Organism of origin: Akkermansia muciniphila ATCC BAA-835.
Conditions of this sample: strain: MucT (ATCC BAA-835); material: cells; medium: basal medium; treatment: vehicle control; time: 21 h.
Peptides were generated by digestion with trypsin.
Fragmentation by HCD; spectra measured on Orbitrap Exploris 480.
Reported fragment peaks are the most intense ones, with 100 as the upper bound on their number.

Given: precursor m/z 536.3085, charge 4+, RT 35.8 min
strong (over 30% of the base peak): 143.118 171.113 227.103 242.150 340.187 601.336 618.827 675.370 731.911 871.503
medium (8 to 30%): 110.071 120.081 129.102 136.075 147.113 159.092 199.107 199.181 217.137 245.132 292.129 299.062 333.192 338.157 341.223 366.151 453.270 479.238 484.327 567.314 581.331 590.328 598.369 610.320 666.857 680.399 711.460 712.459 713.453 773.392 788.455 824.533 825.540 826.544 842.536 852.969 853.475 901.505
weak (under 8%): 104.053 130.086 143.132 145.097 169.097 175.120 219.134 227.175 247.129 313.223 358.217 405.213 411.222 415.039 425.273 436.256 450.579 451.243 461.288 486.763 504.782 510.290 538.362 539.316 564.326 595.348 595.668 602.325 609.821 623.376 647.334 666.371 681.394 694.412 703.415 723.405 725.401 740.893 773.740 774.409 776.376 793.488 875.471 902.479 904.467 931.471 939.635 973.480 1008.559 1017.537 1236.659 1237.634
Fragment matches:
147.113 → y1
333.192 → y2
461.288 → y3
590.328 → y4
703.415 → y5
871.503 → y7
436.256 → y7^2
1008.559 → y8
504.782 → y8^2
1236.659 → y11
618.827 → y11^2
675.370 → y12^2
450.579 → y12^3
731.911 → y13^2
788.455 → y14^2
852.969 → y15^2
901.505 → y16^2
601.336 → y16^3
171.113 → b2
242.150 → b3
341.223 → b4
567.314 → b6
680.399 → b7
793.488 → b8
129.102 → y1-18
130.086 → y1-17
609.821 → y11-18^2
610.320 → y11-17^2
666.371 → y12-18^2
666.857 → y12-17^2
723.405 → y13-17^2
143.118 → a2
313.223 → a4
539.316 → a6
169.097 → int. PA
199.107 → int. PE-28
199.181 → int. IL-28
227.103 → int. PE
227.175 → int. IL
340.187 → int. PEI
366.151 → int. GGNH
411.222 → int. PAIE
453.270 → int. PEIL
623.376 → int. PEILLG
725.401 → int. PAIEKW
110.071 → immonium H
159.092 → immonium W
853.475 → y15^2 M+1
Best hit: GLAVPEILLGGNHPAIEKWK (near certain, 99%)
PTMs: none | Precursor mass error: +2.4 ppm | Bonds covered: 15 of 19 | From protein: tRNA (guanine-N(1)-)-methyltransferase (trmD, B2UMD8) | Observed mass: 2141.205 Da
Likely co-fragmented peptide: MLLLNPIVR [z=2] - y1 175.120, b2 245.132, b3 358.217, y4 484.327, y5 598.369, y7 824.533